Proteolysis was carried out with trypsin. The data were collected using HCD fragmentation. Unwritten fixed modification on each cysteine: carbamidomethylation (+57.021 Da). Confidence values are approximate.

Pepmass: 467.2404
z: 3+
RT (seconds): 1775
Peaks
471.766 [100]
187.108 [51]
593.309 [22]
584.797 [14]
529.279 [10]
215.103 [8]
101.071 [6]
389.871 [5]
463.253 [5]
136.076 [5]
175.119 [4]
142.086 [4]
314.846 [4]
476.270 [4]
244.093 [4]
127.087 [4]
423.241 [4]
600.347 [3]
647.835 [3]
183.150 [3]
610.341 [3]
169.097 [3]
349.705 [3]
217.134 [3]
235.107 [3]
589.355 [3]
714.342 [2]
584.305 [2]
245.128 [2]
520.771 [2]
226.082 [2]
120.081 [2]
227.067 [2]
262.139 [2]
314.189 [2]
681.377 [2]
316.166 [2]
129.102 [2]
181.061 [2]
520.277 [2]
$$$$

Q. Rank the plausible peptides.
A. DVQDPFAPR[Methyl]GQR
Probability correct: 99%

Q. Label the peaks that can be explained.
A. 101.071 (imm(Q)); 120.081 (imm(F)); 169.097 (internal-AP); 175.119 (y1); 187.108 (a2); 215.103 (b2); 217.134 (internal-PF-CO); 244.093 (internal-QD); 245.128 (internal-PF); 314.189 (y5^2); 316.166 (internal-PFA); 349.705 (y6^2); 423.241 (y7^2); 463.253 (y8-NH3^2); 471.766 (y8^2); 520.277 (y9-H2O^2); 529.279 (y9^2); 584.305 (y10-H2O^2); 584.797 (y10-NH3^2); 593.309 (y10^2); 610.341 (y5-NH3); 681.377 (y6-NH3)

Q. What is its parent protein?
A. Transcription elongation factor A protein-like 3 (TCEAL3, Q969E4), residues 168 to 179; the same sequence is also encoded elsewhere (other genes: 2).

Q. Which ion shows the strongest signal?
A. The ion y8^2 gives the peak at m/z 471.766; it corresponds to the last 8 residues (PFAPRGQR), charge 2+.